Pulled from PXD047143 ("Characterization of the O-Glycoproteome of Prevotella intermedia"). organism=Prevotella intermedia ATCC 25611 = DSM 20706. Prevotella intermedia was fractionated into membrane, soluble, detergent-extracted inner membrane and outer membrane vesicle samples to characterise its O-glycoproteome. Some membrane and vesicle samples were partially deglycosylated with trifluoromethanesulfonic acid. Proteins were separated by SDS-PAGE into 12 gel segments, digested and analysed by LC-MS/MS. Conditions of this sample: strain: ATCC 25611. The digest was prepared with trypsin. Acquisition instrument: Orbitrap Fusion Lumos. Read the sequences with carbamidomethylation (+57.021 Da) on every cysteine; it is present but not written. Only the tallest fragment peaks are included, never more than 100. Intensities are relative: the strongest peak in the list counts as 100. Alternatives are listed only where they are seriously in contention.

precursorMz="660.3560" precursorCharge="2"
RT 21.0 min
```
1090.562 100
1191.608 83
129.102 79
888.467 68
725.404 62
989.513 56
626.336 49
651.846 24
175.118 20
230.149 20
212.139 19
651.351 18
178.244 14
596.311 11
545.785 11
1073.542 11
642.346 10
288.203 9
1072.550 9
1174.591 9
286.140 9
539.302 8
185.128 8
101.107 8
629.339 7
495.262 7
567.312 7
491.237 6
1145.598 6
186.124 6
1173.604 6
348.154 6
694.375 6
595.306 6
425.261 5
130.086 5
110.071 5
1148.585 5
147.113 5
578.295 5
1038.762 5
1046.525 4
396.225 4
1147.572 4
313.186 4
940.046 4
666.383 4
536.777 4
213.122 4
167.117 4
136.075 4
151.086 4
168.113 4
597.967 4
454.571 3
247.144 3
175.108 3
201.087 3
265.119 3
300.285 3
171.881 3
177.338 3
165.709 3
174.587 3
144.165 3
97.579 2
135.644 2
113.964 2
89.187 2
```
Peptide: KTTTYVSNHLR
Reliability: 99%
Formula: C57H94N18O18; Precursor mass error: -1.4 ppm; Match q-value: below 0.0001
Interpreted peaks: a1 101.107 | Imm-H 110.071 | Imm-Y 136.075 | y1 175.118 | b2-H2O 212.139 | b2-NH3 213.122 | b2 230.149 | int. TY 265.119 | y2 288.203 | b3-H2O 313.186 | y3 425.261 | y8²⁺ 495.262 | y9-H2O²⁺ 536.777 | y4 539.302 | y9²⁺ 545.785 | a5 567.312 | b5 595.306 | y10²⁺ 596.311 | y5 626.336 | p-H2O²⁺ 651.351 | p-NH3²⁺ 651.846 | a6 666.383 | b6 694.375 | y6 725.404 | y7 888.467 | y8 989.513 | y9-H2O 1072.550 | y9-NH3 1073.542 | y9 1090.562 | b10 1145.598 | y10-H2O 1173.604 | y10-NH3 1174.591 | y10 1191.608